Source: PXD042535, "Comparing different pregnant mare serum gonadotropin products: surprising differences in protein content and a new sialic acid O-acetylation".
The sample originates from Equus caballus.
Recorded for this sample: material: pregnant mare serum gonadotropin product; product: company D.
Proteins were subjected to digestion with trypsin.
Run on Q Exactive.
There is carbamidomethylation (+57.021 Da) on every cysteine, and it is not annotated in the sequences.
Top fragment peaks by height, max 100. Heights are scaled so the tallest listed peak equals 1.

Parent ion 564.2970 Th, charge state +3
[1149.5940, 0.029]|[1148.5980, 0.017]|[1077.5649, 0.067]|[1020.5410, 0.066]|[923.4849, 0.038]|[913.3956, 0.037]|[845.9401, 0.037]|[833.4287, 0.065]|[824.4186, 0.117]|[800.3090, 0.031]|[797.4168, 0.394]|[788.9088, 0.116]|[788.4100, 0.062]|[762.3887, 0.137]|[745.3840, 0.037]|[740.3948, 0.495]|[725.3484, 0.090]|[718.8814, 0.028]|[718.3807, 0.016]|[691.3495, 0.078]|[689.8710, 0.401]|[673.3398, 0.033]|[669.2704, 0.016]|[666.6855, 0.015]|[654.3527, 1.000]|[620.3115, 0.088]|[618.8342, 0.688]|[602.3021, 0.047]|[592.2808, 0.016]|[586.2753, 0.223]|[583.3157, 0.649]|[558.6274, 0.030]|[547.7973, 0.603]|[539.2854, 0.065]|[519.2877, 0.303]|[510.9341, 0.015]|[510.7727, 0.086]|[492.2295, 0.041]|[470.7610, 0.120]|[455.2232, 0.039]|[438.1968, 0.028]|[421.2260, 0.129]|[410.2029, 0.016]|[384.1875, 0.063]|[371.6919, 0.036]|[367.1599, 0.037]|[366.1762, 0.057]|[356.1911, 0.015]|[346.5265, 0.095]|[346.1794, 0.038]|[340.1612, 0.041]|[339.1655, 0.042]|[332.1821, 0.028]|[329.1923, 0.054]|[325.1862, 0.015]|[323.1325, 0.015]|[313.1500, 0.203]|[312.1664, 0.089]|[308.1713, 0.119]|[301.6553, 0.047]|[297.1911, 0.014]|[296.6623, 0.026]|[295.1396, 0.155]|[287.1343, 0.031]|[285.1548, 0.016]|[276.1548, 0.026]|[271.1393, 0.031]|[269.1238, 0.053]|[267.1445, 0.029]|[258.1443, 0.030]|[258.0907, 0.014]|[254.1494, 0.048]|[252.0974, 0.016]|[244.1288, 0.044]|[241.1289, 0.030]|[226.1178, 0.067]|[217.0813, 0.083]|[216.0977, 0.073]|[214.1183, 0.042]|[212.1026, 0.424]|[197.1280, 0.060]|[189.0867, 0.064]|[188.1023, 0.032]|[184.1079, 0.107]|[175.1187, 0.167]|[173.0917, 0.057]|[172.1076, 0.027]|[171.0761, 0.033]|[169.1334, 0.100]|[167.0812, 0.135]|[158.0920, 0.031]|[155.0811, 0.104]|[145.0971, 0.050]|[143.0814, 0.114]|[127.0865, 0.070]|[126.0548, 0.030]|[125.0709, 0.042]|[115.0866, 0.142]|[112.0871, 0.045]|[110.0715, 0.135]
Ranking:
1. PNTAAAAGPVVRPCPGR | firm, 99%
Error: -2.4 ppm; Explained intensity: 82%; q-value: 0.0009; Taxon: Equus caballus
Matched peaks: 175.1187 y1, 329.1923 y3, 586.2753 y5, 371.6919 y6^2, 421.2260 y7^2, 470.7610 y8^2, 519.2877 y9^2, 547.7973 y10^2, 583.3157 y11^2, 618.8342 y12^2, 654.3527 y13^2, 689.8710 y14^2, 740.3948 y15^2, 797.4168 y16^2, 212.1026 b2, 313.1500 b3, 384.1875 b4, 455.2232 b5, 158.0920 y1-NH3, 312.1664 y3-NH3, 725.3484 y6-NH3, 824.4186 y7-NH3, 923.4849 y8-NH3, 1020.5410 y9-NH3, 510.7727 y9-NH3^2, 1077.5649 y10-NH3, 539.2854 y10-NH3^2, 1148.5980 y11-NH3, 788.4100 y16-H2O^2, 788.9088 y16-NH3^2, 295.1396 b3-H2O, 366.1762 b4-H2O, 367.1599 b4-NH3, 438.1968 b5-NH3, 673.3398 b14-NH3^2, 184.1079 a2, 285.1548 a3, 356.1911 a4, 558.6274 parent-NH3^3, 845.9401 parent^2, 115.0866 AA-CO internal, 127.0865 GP-CO internal, 143.0814 AA internal, 145.0971 TA-CO internal, 155.0811 GP internal, 169.1334 PV-CO internal, 173.0917 TA internal, 188.1023 NT-CO internal, 197.1280 PV internal, 214.1183 AAA internal, 216.0977 NT internal, 226.1178 AGP internal, 244.1288 TAA internal, 254.1494 GPV internal, 258.0907 PC internal, 269.1238 NTA-H2O internal, 271.1393 AAAG internal, 287.1343 NTA internal, 325.1862 AGPV internal, 112.0871 imm. R-NH3